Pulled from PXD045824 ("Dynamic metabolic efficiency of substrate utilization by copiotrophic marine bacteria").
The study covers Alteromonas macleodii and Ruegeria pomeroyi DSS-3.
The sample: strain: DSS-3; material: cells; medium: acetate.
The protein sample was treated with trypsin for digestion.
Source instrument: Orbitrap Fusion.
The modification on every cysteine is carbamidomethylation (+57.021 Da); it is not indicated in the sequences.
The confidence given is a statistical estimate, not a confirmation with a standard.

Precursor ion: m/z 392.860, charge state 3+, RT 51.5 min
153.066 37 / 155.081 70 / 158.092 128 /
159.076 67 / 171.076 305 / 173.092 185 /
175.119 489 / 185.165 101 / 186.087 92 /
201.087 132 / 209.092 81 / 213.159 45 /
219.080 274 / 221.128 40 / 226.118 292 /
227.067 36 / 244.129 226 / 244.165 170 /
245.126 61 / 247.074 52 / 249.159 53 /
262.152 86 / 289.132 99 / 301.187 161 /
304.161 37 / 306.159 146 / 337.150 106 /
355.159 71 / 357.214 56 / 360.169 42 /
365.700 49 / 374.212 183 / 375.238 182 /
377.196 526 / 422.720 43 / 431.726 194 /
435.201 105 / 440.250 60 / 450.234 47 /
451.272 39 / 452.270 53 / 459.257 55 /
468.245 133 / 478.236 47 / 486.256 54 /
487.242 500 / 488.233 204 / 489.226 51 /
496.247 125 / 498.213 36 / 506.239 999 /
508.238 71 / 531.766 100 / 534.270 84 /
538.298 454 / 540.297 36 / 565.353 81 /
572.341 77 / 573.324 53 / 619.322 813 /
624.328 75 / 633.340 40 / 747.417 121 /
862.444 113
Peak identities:
ion	m/z
y1	175.12
y2	306.16
y3	377.20
y4	506.24
y5	619.32
y6	747.42
y6 2+	374.21
y7	862.44
y7 2+	431.73
y8 2+	496.25
y9 2+	531.77
b3	186.09
y2-NH3	289.13
y3-NH3	360.17
y4-H2O	488.23
y6-NH3 2+	365.70
y7-H2O 2+	422.72
y8-H2O 2+	487.24
a3	158.09
internal AE-CO	173.09
internal AE	201.09
internal DK	244.13
internal DKI	357.21
internal EDKI	486.26
Candidate: GGAEDKIEAMR 0.99
Chemical formula: C47H81N15O18S
Monoisotopic mass: 1175.5605 Da
Explained intensity: 59%
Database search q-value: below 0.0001
Protein match: Succinate--CoA ligase [ADP-forming] subunit alpha (sucD, Q5LXC5)
Position in protein: 261-271
Precursor neutral mass: 1175.558 Da